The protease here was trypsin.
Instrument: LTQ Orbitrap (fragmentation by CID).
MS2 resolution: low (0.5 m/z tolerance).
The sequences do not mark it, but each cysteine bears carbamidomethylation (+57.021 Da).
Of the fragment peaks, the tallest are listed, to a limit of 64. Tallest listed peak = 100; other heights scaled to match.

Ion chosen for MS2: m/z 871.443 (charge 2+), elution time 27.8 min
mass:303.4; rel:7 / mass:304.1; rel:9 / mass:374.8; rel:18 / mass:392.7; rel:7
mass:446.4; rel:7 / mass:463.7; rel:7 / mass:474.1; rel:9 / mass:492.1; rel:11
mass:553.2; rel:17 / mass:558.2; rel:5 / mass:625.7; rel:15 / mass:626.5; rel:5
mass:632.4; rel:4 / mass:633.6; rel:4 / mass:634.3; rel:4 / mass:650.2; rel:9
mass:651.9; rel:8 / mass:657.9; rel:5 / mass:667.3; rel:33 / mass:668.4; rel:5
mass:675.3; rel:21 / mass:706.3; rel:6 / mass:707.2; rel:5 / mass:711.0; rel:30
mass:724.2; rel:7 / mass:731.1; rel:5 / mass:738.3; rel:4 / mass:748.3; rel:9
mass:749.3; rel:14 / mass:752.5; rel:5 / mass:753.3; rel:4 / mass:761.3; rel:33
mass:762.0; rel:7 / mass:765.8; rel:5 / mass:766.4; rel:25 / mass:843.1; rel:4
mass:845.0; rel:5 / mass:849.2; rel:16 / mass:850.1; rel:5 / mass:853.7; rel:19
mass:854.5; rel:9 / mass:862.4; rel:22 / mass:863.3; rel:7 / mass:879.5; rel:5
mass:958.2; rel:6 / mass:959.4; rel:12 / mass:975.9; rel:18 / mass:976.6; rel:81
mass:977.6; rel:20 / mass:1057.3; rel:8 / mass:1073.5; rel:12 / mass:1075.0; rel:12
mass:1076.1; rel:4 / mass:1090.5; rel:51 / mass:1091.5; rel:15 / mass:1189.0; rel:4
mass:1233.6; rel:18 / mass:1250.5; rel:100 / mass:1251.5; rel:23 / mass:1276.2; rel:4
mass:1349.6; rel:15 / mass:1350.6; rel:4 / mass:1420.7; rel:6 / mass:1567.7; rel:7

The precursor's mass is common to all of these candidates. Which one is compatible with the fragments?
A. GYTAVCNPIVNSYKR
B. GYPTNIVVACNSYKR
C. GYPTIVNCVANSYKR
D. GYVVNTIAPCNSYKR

Answer: A
Count of matched b and y ions: 21 for A, 7 for B, 8 for C and 8 for D.

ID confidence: firm
Annotation:
553.2 y4
667.3 y5
766.4 y6
879.5 y7
976.6 y8
1090.5 y9
1250.5 y10
625.7 y10^2+
1349.6 y11
675.3 y11^2+
1420.7 y12
711.0 y12^2+
761.3 y13^2+
843.1 y14^2+
492.1 b5
1567.7 b14
650.2 y5-NH3
1073.5 y9-NH3
1233.6 y10-NH3
304.1 b3-H2O
474.1 b5-H2O
634.3 b6-H2O
1057.3 b10-H2O
738.3 a7
748.3 b7-H2O or y6-H2O
749.3 b7-NH3 or y6-NH3
959.4 b9-NH3 or y8-NH3
668.4 y5 M+1
977.6 y8 M+1
1091.5 y9 M+1
1251.5 y10 M+1
1350.6 y11 M+1